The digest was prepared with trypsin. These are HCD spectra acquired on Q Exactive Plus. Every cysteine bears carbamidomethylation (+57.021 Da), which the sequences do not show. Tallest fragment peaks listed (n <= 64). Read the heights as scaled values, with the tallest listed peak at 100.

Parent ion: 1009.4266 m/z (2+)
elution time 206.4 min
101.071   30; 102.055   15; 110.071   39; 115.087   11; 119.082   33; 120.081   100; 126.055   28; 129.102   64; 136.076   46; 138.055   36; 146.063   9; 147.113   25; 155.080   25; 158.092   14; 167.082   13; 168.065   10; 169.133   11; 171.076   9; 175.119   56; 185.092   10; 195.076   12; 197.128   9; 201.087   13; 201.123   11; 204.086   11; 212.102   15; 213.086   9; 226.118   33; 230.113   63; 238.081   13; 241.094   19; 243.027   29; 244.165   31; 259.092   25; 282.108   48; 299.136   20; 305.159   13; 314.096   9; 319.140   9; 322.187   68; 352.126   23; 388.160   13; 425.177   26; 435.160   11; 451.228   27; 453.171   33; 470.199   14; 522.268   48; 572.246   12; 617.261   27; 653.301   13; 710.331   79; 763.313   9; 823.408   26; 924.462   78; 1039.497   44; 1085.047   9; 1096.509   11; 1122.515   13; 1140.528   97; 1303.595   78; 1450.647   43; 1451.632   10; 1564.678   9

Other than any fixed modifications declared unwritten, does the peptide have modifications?
Yes. Modification entry: phosphorylation on S3.

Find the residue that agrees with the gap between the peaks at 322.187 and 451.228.
That is a gap of 129.041, so it matches glutamate (E) (residue mass 129.043).

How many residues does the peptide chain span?
17 residues long.

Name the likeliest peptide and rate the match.
  TQS[Phospho]GNFYTDTLGMAEFR (confidence 99%)

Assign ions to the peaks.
{"175.119": "y1", "322.187": "y2", "451.228": "y3", "522.268": "y4", "653.301": "y5", "710.331": "y6", "823.408": "y7", "924.462": "y8", "1039.497": "y9", "1140.528": "y10", "1303.595": "y11", "1450.647": "y12", "230.113": "b2", "158.092": "y1-NH3", "305.159": "y2-NH3", "1122.515": "y10-H2O", "212.102": "b2-H2O", "213.086": "b2-NH3", "299.136": "b3-H3PO4", "470.199": "b5-H3PO4", "617.261": "b6-H3PO4", "201.087": "AE internal", "319.140": "GNF internal", "101.071": "Q immonium", "102.055": "E immonium", "120.081": "F immonium", "136.076": "Y immonium"}

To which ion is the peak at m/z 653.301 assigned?
m/z 653.301 is assigned as y5, that is, the last 5 residues (MAEFR), charge 1+.